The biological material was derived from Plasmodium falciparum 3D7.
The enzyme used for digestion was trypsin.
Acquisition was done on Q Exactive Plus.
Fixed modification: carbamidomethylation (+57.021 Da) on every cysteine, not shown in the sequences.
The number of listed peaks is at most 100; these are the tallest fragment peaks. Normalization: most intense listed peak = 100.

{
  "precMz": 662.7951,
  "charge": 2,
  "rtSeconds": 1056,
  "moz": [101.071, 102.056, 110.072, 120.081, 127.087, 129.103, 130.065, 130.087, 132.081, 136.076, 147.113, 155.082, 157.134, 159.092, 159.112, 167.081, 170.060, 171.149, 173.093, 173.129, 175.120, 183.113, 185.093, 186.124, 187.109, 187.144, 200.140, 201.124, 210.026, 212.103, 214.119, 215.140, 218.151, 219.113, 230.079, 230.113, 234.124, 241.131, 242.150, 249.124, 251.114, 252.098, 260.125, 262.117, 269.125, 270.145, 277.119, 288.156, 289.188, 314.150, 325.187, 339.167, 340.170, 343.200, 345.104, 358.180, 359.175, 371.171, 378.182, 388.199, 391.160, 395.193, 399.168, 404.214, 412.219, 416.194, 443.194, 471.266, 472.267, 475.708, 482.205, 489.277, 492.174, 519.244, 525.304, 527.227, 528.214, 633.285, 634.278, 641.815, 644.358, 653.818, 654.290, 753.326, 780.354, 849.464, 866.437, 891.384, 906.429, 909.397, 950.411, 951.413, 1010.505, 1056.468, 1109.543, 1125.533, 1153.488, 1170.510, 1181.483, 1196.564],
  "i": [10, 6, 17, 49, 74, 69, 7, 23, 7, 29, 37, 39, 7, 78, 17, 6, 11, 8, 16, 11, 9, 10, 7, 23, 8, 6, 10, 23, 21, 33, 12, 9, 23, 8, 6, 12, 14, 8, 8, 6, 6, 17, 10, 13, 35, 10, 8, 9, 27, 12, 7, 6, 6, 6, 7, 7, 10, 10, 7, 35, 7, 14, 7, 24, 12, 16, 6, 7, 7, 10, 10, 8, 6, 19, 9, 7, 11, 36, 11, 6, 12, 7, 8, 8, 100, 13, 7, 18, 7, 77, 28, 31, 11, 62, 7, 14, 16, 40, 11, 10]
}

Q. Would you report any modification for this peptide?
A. Nope.

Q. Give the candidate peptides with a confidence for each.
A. GPNFEFNDDAAK
Certainty: 99%

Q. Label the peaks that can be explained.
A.
ion	m/z
imm. E	102.056
imm. F	120.081
a2	127.087
y1-H2O	129.103
y1-NH3	130.087
y1	147.113
b2	155.082
y2-H2O	200.140
y2-NH3	201.124
internal-PN	212.103
y2	218.151
internal-ND	230.079
internal-NF-CO	234.124
a3	241.131
internal-FE-CO	249.124
b3-H2O	251.114
b3-NH3	252.098
internal-NF	262.117
b3	269.125
internal-FE	277.119
y3	289.188
internal-NDD	345.104
internal-PNF	359.175
a4	388.199
internal-NFE	391.160
b4-NH3	399.168
y4	404.214
b4	416.194
internal-FNDD	492.174
y5	519.244
b5-H2O	527.227
b5-NH3	528.214
y6	633.285
y7	780.354
y8-H2O	891.384
y8	909.397
y9	1056.468
y10-NH3	1153.488
y10	1170.510

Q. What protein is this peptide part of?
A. LCCL/lectin adhesive-like protein 1 (PF3D7_1407000, Q8IM24), residues 433 to 444.

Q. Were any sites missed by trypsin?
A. None present.

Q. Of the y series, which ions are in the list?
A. y1, y2, y3, y4, y5, y6, y7, y8, y9 and y10.

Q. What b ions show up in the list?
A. b2, b3 and b4.